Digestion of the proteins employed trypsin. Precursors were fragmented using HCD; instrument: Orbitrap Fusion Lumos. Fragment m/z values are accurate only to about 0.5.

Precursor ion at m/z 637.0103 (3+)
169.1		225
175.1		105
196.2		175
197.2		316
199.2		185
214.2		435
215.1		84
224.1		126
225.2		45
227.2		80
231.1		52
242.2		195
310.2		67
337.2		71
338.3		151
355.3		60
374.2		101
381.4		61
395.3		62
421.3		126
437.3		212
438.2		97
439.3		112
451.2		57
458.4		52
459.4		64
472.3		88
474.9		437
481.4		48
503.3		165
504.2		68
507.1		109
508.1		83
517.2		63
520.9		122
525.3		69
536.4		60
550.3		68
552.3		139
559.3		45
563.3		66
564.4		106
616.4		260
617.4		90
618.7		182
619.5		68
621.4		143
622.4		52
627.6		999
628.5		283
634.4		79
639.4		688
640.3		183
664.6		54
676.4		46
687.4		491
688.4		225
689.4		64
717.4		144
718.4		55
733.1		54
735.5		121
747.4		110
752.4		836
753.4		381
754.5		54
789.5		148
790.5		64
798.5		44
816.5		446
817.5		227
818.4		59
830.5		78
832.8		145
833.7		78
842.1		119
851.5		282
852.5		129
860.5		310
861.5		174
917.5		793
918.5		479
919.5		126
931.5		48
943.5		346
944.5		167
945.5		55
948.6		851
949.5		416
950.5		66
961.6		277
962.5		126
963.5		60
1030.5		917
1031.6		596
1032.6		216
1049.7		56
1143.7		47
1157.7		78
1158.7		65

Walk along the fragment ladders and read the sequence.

The precursor is at m/z 637.0103, its charge is 3+, and its neutral mass is 1908.009 Da.

y series (read from the C-terminus; start 19.018, water plus a proton):
y1 175.1: +156.1 = R
y3 437.3: +262.2 = a mass that would fit D + F, or D + M(+15.99), or M + M, or V + Y
y4 552.3: +115.0 = D
y5 639.4: +87.1 = S
y6 752.4: +113.0 = L/I
y7 851.5: +99.1 = V
y8 948.6: +97.1 = P
y9 1049.7: +101.1 = T
The last y ion falls 859.3 short of MH+, which corresponds to an unresolved gap

From a start of one proton (1.007), the b ions read from the N-terminal end:
b2 227.2: +226.2 = a mass that would fit E + P, or L/I + L/I
b 564.4: +337.2 = an unresolved gap
b 621.4: +57.0 = G
b 789.5: +168.1 = a mass that would fit A + P
b 860.5: +71.0 = A
b 961.6: +101.1 = T
b 1157.7: +196.1 = a mass that would fit P + V

Sequence with mass gaps: <226.2><337.2>G<168.1>ATPVLSD<262.2>R. I and L are not distinguished.

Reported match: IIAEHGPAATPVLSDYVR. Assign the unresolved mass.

II weighs 226.168, for the gap of 226.2.
AEH weighs 337.139, for the gap of 337.2.
PA weighs 168.090, for the gap of 168.1.
YV weighs 262.132, for the gap of 262.2.
Total: 1908.011 Da calculated, 1908.009 Da from the precursor.

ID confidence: 99%
Peak annotations: 175.1 = y(1), 437.3 = y(3), 552.3 = y(4), 639.4 = y(5), 752.4 = y(6), 851.5 = y(7), 948.6 = y(8), 474.9 = y(8)++, 1049.7 = y(9), 525.3 = y(9)++, 842.1 = y(16)++, 227.2 = b(2), 564.4 = b(5), 621.4 = b(6), 789.5 = b(8), 395.3 = b(8)++, 860.5 = b(9), 961.6 = b(10), 481.4 = b(10)++, 1157.7 = b(12), 735.5 = y(6)-NH3, 931.5 = y(8)-NH3, 943.5 = b(10)-H2O, 472.3 = b(10)-H2O++, 520.9 = b(11)-H2O++, 199.2 = a(2), 536.4 = a(5), 640.3 = y(5) iso1, 753.4 = y(6) iso1, 790.5 = b(8) iso1, 852.5 = y(7) iso1, 861.5 = b(9) iso1, 944.5 = b(10)-H2O iso1, 949.5 = y(8) iso1, 962.5 = b(10) iso1, 1158.7 = b(12) iso1